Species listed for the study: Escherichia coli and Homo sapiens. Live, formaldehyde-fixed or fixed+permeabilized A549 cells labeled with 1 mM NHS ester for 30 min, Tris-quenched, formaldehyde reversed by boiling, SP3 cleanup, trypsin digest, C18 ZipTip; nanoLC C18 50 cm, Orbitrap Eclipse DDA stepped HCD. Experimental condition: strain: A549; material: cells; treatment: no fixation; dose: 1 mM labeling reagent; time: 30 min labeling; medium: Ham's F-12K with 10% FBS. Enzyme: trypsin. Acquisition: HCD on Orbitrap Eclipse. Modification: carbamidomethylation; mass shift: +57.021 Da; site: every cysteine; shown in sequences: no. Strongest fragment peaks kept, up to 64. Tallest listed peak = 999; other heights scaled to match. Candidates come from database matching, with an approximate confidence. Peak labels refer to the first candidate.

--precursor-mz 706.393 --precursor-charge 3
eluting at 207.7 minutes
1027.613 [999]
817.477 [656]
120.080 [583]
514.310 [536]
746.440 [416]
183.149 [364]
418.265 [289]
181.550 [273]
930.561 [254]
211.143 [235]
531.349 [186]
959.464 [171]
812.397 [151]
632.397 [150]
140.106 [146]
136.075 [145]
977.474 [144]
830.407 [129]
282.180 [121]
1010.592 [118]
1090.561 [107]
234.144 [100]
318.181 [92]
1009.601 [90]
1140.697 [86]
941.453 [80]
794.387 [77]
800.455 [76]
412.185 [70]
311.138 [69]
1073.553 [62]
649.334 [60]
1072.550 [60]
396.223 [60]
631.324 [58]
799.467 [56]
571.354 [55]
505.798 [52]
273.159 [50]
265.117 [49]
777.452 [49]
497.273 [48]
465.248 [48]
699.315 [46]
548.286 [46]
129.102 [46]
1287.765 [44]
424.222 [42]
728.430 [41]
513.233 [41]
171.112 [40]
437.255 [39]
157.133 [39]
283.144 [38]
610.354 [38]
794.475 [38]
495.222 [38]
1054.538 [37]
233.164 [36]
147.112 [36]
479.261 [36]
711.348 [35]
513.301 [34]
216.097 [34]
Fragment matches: F immonium = 120.080 | y1-H2O = 129.102 | Y immonium = 136.075 | y1 = 147.112 | b2 = 171.112 | LP-CO internal = 183.149 | LP internal = 211.143 | NT internal = 216.097 | y2 = 234.144 | TY internal = 265.117 | PLA internal = 282.180 | YF-CO internal = 283.144 | YF internal = 311.138 | b3 = 318.181 | PLAN internal = 396.223 | TYF internal = 412.185 | y3 = 418.265 | YFL internal = 424.222 | a4 = 437.255 | b4 = 465.248 | PLANT internal = 497.273 | y9-NH3^2 = 505.798 | FTTY internal = 513.233 | NTLK(+56.03) internal = 513.301 | y9^2 = 514.310 | y4 = 531.349 | b5-H2O = 548.286 | PLANTL internal = 610.354 | y5 = 632.397 | b6-H2O = 649.334 | y6-H2O = 728.430 | y6 = 746.440 | y7-H2O = 799.467 | y7-NH3 = 800.455 | b7-H2O = 812.397 | y7 = 817.477 | b7 = 830.407 | y8 = 930.561 | b8-H2O = 959.464 | b8 = 977.474 | y9-H2O = 1009.601 | y9-NH3 = 1010.592 | y9 = 1027.613 | b9-H2O = 1072.550 | b9-H2O 13C = 1073.553 | b9 = 1090.561 | y10 = 1140.697 | y11 = 1287.765
Call: LGFFTTYFLPLANTLK(+56.03)SK
Match confidence: 0.90
Modified residues: propionylation on K16; Monoisotopic mass: 2116.1609 Da; Intensity explained: 87%; Backbone bonds with an ion: 14 of 17; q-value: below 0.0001; Protein: RRP12-like protein (RRP12, Q5JTH9); Taxon: Homo sapiens; Precursor neutral mass: 2116.157 Da